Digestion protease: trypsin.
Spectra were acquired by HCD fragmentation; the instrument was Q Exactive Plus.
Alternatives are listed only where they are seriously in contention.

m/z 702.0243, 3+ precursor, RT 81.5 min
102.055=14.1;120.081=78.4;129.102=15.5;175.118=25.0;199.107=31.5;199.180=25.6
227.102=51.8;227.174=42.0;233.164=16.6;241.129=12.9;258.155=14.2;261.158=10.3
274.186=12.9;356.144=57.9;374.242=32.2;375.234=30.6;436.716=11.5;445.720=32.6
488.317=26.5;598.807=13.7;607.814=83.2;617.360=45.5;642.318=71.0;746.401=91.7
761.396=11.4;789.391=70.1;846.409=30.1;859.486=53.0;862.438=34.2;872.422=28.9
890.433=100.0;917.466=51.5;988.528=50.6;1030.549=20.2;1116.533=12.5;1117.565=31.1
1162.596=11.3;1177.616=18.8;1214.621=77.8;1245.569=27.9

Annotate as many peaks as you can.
{"y1": 175.12, "y2": 274.19, "y3": 375.23, "y4": 488.32, "y5": 617.36, "y6": 746.40, "y7": 859.49, "y8": 988.53, "y9": 1117.57, "y10": 1214.62, "y10²⁺": 607.81, "b2": 258.16, "b6": 642.32, "b7": 789.39, "b8": 890.43, "b8²⁺": 445.72, "b10": 1116.53, "b11": 1245.57, "y10-H2O²⁺": 598.81, "b2-NH3": 241.13, "b8-H2O": 872.42, "b8-H2O²⁺": 436.72, "a7": 761.40, "a8": 862.44, "int. TP": 199.11, "int. PE": 227.10, "int. PEE": 356.14, "imm E": 102.06, "imm F": 120.08}

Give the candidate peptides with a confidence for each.
TRPSAEFTPEEIEELTVR
Probability correct: 99%
Could also be: none close
Another precursor seems to contribute: ILFLGAGEAGTGIGK [z=2] - b2 227.17, b3 374.24, y11 917.47, b11 1030.55, y13 1177.62